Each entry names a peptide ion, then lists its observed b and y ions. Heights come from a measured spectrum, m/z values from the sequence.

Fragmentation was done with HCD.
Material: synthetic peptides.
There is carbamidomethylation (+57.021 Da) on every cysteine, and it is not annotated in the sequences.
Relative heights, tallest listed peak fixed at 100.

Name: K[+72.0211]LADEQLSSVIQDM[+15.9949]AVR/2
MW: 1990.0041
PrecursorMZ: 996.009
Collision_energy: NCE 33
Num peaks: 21
175.119 65 y1
274.187 7 y2
314.207 70 b2
345.224 9 y3
385.245 73 b3
492.260 28 y4
500.271 24 b4
607.287 13 y5
629.314 20 b5
735.345 46 y6
757.373 22 b6
848.429 49 y7
870.457 17 b7
947.498 22 y8
1034.530 36 y9
1121.562 100 y10
1234.646 50 y11
1362.705 24 y12
1491.747 11 y13
1606.774 20 y14
1677.811 26 y15

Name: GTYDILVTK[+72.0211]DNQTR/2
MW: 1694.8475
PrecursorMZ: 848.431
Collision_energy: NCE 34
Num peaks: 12
159.076 8 b2
175.119 100 y1
437.167 15 b4
518.268 18 y4
550.251 7 b5
633.295 7 y5
663.335 21 b6
833.411 15 y6
934.459 55 y7
1033.527 46 y8
1146.611 38 y9
1374.722 8 y11

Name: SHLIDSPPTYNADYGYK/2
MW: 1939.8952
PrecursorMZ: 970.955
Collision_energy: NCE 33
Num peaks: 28
147.113 4 y1
225.098 100 b2
310.176 4 y2
338.182 82 b3
367.198 6 y3
451.266 8 b4
530.261 17 y4
556.275 1 b10^2+
566.293 10 b5
644.796 1 y11^2+
645.288 7 y5
653.325 8 b6
716.325 6 y6
750.378 1 b7
830.368 7 y7
948.479 1 b9
993.431 6 y8
1094.479 2 y9
1111.542 1 b10
1191.532 11 y10
1225.585 1 b11
1288.584 35 y11
1375.616 13 y12
1411.649 1 b13
1490.643 8 y13
1603.728 5 y14
1631.734 1 b15
1716.812 4 y15

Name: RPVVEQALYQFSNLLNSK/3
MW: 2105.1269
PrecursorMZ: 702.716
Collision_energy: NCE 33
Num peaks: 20
147.113 19 y1
234.145 23 y2
348.188 33 y3
355.203 13 b6^2+
390.722 34 b7^2+
452.298 6 b4
461.272 23 y4
574.356 13 y5
581.341 13 b5
688.399 10 y6
709.399 30 b6
775.431 39 y7
780.436 100 b7
823.438 8 b14^2+
893.520 95 b8
922.499 48 y8
1050.558 23 y9
1056.584 25 b9
1184.642 17 b10
1213.621 24 y10

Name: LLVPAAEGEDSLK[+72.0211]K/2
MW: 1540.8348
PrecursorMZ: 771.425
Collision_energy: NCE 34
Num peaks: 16
147.113 5 y1
227.175 100 b2
326.244 7 b3
347.229 8 y2
460.313 2 y3
547.345 5 y4
560.280 1 y10^2+
608.806 20 y11^2+
658.341 1 y12^2+
662.372 4 y5
791.415 2 y6
848.436 12 y7
977.479 8 y8
1048.516 15 y9
1119.553 11 y10
1216.606 28 y11

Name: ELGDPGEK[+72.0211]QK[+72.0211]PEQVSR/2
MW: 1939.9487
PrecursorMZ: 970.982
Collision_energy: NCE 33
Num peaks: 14
175.119 13 y1
262.151 13 y2
361.219 7 y3
489.278 13 y4
698.299 4 b7
715.368 100 y11^2+
715.373 100 y6
763.894 68 y12^2+
915.489 34 y7
1043.548 31 y8
1243.664 30 y9
1372.707 6 y10
1429.728 12 y11
1526.781 29 y12

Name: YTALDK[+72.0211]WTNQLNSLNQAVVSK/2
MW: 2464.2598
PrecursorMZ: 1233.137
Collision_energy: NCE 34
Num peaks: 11
147.113 57 y1
234.145 100 y2
333.213 88 y3
336.155 36 b3
432.282 61 y4
503.319 84 y5
745.420 77 y7
945.536 51 y9
1059.579 62 y10
1172.663 44 y11
1515.812 36 y14